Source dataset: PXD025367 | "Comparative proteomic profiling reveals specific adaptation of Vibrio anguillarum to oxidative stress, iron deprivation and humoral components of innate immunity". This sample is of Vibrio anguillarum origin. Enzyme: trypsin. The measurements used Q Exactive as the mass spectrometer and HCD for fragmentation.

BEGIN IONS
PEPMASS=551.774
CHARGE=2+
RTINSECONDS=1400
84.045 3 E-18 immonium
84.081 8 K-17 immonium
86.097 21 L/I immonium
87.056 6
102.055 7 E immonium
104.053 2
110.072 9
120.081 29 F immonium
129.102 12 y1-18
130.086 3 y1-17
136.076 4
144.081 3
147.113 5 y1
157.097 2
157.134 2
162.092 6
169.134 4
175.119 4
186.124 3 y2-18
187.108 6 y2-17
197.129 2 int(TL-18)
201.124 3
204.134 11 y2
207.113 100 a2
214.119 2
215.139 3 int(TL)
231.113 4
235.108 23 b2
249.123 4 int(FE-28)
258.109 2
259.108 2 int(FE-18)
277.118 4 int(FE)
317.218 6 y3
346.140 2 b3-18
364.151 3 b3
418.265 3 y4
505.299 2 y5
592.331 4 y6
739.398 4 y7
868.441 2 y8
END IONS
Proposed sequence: SFEFSSTLGK
Est. probability: 0.99
Alternative assignments: none in contention
Modifications: none | Formula: C50H75N11O17 | Calculated mass: 1101.5342 Da | Explained intensity: 84% | Species: Vibrio anguillarum | Termini: one end was not made by the enzyme | Order not shown by the fragments: S1-F2